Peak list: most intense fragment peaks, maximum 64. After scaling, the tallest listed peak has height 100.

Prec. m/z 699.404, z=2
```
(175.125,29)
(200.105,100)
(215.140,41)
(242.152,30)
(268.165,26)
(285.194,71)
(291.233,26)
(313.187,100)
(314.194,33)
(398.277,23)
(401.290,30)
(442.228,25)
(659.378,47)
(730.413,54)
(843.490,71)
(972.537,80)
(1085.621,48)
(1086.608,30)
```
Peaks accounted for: y7 at 843.490 | y8 +E at 972.537 | y9 +L at 1085.621 | b2 +LQ at 242.152 | b3 +A at 313.187 | a3 at 285.194 | QALE internal at 442.228
Candidate peptides:
#1 LQALEKDKPSLR - 0.75

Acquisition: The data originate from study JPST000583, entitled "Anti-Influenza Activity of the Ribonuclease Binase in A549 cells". Derived from Homo sapiens. Experimental condition: strain: A549 cell line; material: cells. Peptides were generated by digestion with trypsin. The spectra were recorded on maXis.